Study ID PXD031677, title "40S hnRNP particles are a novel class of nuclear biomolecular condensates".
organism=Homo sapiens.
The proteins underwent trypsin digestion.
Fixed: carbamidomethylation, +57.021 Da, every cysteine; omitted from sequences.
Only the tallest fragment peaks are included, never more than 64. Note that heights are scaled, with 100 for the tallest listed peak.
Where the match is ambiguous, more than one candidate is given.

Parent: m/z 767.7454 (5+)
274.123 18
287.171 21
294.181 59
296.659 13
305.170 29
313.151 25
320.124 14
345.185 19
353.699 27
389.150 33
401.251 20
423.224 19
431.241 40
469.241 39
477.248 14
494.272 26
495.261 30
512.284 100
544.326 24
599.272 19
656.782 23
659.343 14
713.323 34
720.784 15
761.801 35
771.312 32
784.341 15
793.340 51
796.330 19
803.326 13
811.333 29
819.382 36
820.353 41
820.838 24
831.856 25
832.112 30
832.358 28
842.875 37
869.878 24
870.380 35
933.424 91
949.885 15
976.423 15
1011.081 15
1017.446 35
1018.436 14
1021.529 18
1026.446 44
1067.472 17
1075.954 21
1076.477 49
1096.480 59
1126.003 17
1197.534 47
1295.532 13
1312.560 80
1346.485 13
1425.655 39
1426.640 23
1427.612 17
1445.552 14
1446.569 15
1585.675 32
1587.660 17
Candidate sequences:
- AKSPQPPVEEEDEHFDDTVVCLDTYNCDLHFK	near certain
Modified residues: only the fixed ones
Chemical formula: C166H244N42O59S2
Monoisotopic mass: 3833.6825 Da
Precursor mass error: +2.1 ppm
Backbone bonds with an ion: 17 of 31
Organism: Homo sapiens
Residues the ladder does not order: A1-S3, P4-Q5, V8-T18, F31-K32
Explained peaks:
512.284: b(5)+
933.424: y(7)+
1312.560: y(10)+
1096.480: y(8)+
294.181: y(2)+
793.340: y(12)++
1197.534: y(9)+
1026.446: b(18)++
431.241: y(3)+
1425.655: y(11)+
842.875: y(13)++
819.382: y(6)+
1017.446: b(18)-H2O++
713.323: y(11)++
389.150: internal-CLD
1585.675: y(12)+
495.261: b(5)-NH3+
305.170: b(6)++
353.699: b(7)++
494.272: b(5)-H2O+
313.151: internal-SPQ
544.326: y(4)+
656.782: y(10)++
287.171: b(3)+
599.272: y(9)++
345.185: b(7)-NH3++
423.224: internal-PPVE
274.123: internal-CL
1067.472: b(19)-NH3++
784.341: y(12)-H2O++
659.343: y(5)+
1295.532: y(10)-NH3+
296.659: b(6)-NH3++